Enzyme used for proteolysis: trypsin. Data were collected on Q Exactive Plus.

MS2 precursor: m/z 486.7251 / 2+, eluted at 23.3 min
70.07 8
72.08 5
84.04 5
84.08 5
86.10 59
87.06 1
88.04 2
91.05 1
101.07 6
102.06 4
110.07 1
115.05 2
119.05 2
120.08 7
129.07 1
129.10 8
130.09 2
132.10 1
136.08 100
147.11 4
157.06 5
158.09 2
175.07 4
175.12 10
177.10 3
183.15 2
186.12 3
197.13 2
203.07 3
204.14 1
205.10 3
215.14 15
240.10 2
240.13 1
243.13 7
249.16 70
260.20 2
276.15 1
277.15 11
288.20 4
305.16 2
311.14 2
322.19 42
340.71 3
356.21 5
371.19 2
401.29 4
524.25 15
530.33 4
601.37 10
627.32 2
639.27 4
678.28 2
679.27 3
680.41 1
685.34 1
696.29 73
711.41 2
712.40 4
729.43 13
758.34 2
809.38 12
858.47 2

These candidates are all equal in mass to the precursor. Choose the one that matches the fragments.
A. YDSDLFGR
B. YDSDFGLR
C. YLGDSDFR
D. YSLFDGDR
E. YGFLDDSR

C = YLGDSDFR.

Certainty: very high
Peak identities:
175.12 → y1
322.19 → y2
524.25 → y4
639.27 → y5
696.29 → y6
809.38 → y7
277.15 → b2
158.09 → y1-17
305.16 → y2-17
311.14 → y5-18^2
678.28 → y6-18
679.27 → y6-17
249.16 → a2
175.07 → internal DS-28
203.07 → internal DS
86.10 → immonium L/I
88.04 → immonium D
120.08 → immonium F
136.08 → immonium Y